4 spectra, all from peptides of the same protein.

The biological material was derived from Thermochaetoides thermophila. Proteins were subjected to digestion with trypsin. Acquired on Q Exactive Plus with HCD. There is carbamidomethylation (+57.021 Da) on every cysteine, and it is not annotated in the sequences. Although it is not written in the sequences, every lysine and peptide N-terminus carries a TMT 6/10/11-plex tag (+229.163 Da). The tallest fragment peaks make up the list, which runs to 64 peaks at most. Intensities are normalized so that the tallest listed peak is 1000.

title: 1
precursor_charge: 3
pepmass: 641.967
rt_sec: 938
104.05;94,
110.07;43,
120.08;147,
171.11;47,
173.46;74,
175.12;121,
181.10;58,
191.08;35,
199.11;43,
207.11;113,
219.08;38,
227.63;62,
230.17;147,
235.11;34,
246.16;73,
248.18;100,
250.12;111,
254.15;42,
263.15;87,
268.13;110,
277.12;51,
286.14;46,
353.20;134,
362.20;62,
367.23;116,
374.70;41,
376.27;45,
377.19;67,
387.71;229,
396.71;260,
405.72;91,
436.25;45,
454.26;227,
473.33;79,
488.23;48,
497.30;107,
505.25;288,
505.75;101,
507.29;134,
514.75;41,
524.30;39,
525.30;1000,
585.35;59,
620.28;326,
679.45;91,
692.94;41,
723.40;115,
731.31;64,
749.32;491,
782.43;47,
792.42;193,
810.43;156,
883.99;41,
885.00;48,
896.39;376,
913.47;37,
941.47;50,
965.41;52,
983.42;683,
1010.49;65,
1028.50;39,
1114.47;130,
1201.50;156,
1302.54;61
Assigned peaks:
| m/z | ion |
|---|---|
| 175.12 | y(1) +R |
| 246.16 | y(2) +A |
| 377.19 | y(3) +M |
| 505.25 | y(4) +Q |
| 620.28 | y(5) +D |
| 749.32 | y(6) +E |
| 896.39 | y(7) +F |
| 983.42 | y(8) +S |
| 1114.47 | y(9) +M |
| 1201.50 | y(10) +S |
| 1302.54 | y(11) +T |
| 367.23 | b(1) +H |
| 454.26 | b(2) +S |
| 227.63 | b(2)^2+ |
| 525.30 | b(3) +A |
| 263.15 | b(3)^2+ |
| 723.40 | b(5) +PT |
| 362.20 | b(5)^2+ |
| 810.43 | b(6) +S |
| 405.72 | b(6)^2+ |
| 941.47 | b(7) +M |
| 1028.50 | b(8) +S |
| 514.75 | b(8)^2+ |
| 488.23 | y(4)-17 |
| 731.31 | y(6)-18 |
| 965.41 | y(8)-18 |
| 436.25 | b(2)-18 |
| 507.29 | b(3)-18 |
| 254.15 | b(3)-18^2+ |
| 353.20 | b(5)-18^2+ |
| 792.42 | b(6)-18 |
| 396.71 | b(6)-18^2+ |
| 1010.49 | b(8)-18 |
| 505.75 | b(8)-18^2+ |
| 497.30 | a(3) |
| 782.43 | a(6) |
| 913.47 | a(7) |
| 171.11 | int PT-28 |
| 181.10 | int PT-18 |
| 191.08 | int SM-28 |
| 199.11 | int PT |
| 207.11 | int SF-28 |
| 219.08 | int SM |
| 235.11 | int SF |
| 268.13 | int PTS-18 |
| 277.12 | int FE |
| 286.14 | int PTS |
| 104.05 | Imm-M |
| 110.07 | Imm-H |
| 120.08 | Imm-F |
| 230.17 | tag ion |
Candidates, best first:
#1 HSAPTSMSFEDQMAR (99%)

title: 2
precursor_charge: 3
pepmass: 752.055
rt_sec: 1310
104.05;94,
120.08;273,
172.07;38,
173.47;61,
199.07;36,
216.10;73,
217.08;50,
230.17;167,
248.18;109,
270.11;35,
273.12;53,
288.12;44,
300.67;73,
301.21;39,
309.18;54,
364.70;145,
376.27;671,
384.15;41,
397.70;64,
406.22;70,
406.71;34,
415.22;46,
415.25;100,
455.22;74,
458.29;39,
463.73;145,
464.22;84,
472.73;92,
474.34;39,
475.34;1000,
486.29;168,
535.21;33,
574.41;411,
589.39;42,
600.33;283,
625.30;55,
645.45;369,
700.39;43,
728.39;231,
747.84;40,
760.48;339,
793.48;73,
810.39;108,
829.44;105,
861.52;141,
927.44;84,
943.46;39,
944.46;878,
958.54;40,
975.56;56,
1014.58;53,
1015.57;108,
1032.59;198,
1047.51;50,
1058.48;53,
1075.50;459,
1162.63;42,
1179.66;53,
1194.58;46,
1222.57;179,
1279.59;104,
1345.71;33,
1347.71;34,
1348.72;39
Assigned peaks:
| m/z | ion |
|---|---|
| 376.27 | y(1) +K |
| 475.34 | y(2) +V |
| 574.41 | y(3) +V |
| 645.45 | y(4) +A |
| 760.48 | y(5) +D |
| 861.52 | y(6) +T |
| 975.56 | y(7) +N |
| 1032.59 | y(8) +G |
| 1179.66 | y(9) +F |
| 301.21 | b(1) +A |
| 415.25 | b(2) +N |
| 486.29 | b(3) +A |
| 600.33 | b(4) +N |
| 728.39 | b(5) +Q |
| 829.44 | b(6) +T |
| 944.46 | b(7) +D |
| 1075.50 | b(8) +M |
| 1222.57 | b(9) +F |
| 1279.59 | b(10) +G |
| 958.54 | y(7)-17 |
| 1014.58 | y(8)-18 |
| 1015.57 | y(8)-17 |
| 1162.63 | y(9)-17 |
| 927.44 | b(7)-17 |
| 1058.48 | b(8)-17 |
| 458.29 | a(3) |
| 700.39 | a(5) |
| 1047.51 | a(8) |
| 1194.58 | a(9) |
| 172.07 | int GN |
| 199.07 | int TD-18 |
| 216.10 | int NT |
| 217.08 | int TD |
| 270.11 | int TDA-18 |
| 273.12 | int GNT |
| 288.12 | int TDA |
| 104.05 | Imm-M |
| 120.08 | Imm-F |
| 230.17 | tag ion |
Candidates, best first:
#1 ANANQTDMFGNTDAVVK (99%)

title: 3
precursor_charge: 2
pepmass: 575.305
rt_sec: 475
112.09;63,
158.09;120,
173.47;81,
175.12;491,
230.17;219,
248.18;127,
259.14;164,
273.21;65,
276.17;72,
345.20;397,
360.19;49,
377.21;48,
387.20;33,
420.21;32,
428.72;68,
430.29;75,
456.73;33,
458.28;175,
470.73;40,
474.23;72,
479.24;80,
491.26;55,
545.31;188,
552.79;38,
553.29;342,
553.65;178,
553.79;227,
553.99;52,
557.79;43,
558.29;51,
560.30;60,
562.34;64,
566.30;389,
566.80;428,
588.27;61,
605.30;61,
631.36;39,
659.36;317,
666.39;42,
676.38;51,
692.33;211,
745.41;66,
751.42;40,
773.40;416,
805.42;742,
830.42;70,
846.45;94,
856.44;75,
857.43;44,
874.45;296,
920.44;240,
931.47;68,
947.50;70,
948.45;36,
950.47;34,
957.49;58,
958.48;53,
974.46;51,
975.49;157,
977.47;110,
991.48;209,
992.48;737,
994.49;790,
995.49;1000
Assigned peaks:
| m/z | ion |
|---|---|
| 175.12 | y(1) +R |
| 276.17 | y(2) +T |
| 377.21 | y(3) +T |
| 491.26 | y(4) +N |
| 605.30 | y(5) +N |
| 692.33 | y(6) +S |
| 805.42 | y(7) +L |
| 345.20 | b(1) +D |
| 458.28 | b(2) +L |
| 545.31 | b(3) +S |
| 659.36 | b(4) +N |
| 773.40 | b(5) +N |
| 874.45 | b(6) +T |
| 975.49 | b(7) +T |
| 158.09 | y(1)-17 |
| 259.14 | y(2)-17 |
| 360.19 | y(3)-17 |
| 474.23 | y(4)-17 |
| 588.27 | y(5)-17 |
| 856.44 | b(6)-18 |
| 957.49 | b(7)-18 |
| 958.48 | b(7)-17 |
| 430.29 | a(2) |
| 631.36 | a(4) |
| 745.41 | a(5) |
| 846.45 | a(6) |
| 947.50 | a(7) |
| 566.30 | precursor-18^2+ |
| 566.80 | precursor-17^2+ |
| 112.09 | Imm-R-17 |
| 230.17 | tag ion |
Candidates, best first:
#1 DLSNNTTR (99%)

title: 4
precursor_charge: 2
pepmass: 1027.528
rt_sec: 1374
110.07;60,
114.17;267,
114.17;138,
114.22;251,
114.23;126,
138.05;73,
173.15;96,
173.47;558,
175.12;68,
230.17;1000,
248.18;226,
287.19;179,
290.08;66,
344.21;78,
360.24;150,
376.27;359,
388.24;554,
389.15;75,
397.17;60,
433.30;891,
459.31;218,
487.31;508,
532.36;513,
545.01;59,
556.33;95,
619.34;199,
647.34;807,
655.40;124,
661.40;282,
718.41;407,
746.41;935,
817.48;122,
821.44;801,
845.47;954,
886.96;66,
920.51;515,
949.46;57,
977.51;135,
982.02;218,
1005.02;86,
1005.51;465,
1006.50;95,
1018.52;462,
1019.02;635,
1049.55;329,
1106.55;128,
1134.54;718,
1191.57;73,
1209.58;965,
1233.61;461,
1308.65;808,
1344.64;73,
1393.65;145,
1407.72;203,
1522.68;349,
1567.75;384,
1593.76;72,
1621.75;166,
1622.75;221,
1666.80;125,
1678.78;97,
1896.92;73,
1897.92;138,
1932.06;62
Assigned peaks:
| m/z | ion |
|---|---|
| 376.27 | y(1) +K |
| 433.30 | y(2) +G |
| 532.36 | y(3) +V |
| 661.40 | y(4) +E |
| 821.44 | y(5) +C |
| 920.51 | y(6) +V |
| 1049.55 | y(7) +E |
| 1209.58 | y(8) +C |
| 1308.65 | y(9) +V |
| 1407.72 | y(10) +V |
| 1567.75 | y(11) +C |
| 1666.80 | y(12) +V |
| 287.19 | b(1) +G |
| 388.24 | b(2) +T |
| 487.31 | b(3) +V |
| 647.34 | b(4) +C |
| 746.41 | b(5) +V |
| 845.47 | b(6) +V |
| 1005.51 | b(7) +C |
| 1134.54 | b(8) +E |
| 1233.61 | b(9) +V |
| 1393.65 | b(10) +C |
| 1522.68 | b(11) +E |
| 1621.75 | b(12) +V |
| 1678.78 | b(13) +G |
| 1191.57 | y(8)-18 |
| 360.24 | a(2) |
| 459.31 | a(3) |
| 619.34 | a(4) |
| 718.41 | a(5) |
| 817.48 | a(6) |
| 977.51 | a(7) |
| 1106.55 | a(8) |
| 1593.76 | a(12) |
| 1018.52 | precursor-18^2+ |
| 1019.02 | precursor-17^2+ |
| 290.08 | int CE |
| 389.15 | int VCE |
| 230.17 | tag ion |
| 1622.75 | b(12) isotope |
Candidates, best first:
#1 GTVCVVCEVCEVGK (99%)

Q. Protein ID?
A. Coatomer subunit alpha (CTHT_0049000, G0SB59, Chaetomium thermophilum).

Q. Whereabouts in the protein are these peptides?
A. HSAPTSMSFEDQMAR (172-186), ANANQTDMFGNTDAVVK (187-203), DLSNNTTR (445-452), GTVCVVCEVCEVGK (1190-1203).

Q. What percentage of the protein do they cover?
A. 54 of its 1212 residues (4%).